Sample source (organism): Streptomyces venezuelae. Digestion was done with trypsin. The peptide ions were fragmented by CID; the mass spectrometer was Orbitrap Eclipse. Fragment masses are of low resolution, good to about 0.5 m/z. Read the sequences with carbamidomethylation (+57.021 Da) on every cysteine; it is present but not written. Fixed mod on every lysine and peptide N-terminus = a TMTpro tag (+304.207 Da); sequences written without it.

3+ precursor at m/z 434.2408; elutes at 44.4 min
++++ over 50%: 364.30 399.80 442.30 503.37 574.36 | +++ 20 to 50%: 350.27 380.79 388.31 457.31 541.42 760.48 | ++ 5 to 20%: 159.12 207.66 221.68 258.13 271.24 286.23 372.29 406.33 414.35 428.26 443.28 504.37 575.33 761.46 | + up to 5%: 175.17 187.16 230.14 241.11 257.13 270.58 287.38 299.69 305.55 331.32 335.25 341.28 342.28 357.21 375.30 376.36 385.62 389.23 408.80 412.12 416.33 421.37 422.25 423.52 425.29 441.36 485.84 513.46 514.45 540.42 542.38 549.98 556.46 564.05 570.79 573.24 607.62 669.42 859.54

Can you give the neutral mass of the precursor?
Take the m/z, subtract 1.00728, multiply what remains by 3, and you get 1299.701 Da.

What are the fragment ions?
[(388.31, "y(4)"), (503.37, "y(5) +D"), (574.36, "y(6) +A"), (760.48, "y(7) +W"), (380.79, "y(7)++"), (859.54, "y(8) +V"), (442.30, "b(1) +H"), (221.68, "b(1)++"), (541.42, "b(2) +V"), (271.24, "b(2)++"), (364.30, "b(3)++ +W"), (399.80, "b(4)++ +A"), (457.31, "b(5)++ +D"), (485.84, "b(6)++ +G"), (514.45, "b(7)++ +G"), (564.05, "b(8)++ +V"), (414.35, "a(1)"), (428.26, "p-H2O+++"), (159.12, "immonium W"), (389.23, "y(4) isotope"), (443.28, "b(1) isotope"), (504.37, "y(5) isotope"), (542.38, "b(2) isotope"), (575.33, "y(6) isotope"), (761.46, "y(7) isotope")]

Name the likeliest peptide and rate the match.
#1 HVWADGGVR, 99%

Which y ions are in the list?
y4, y5, y6, y7 and y8.

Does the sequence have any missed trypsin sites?
None.

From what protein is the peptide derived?
GMP reductase (guaB1, A0A5P2B053), residues 345 to 353.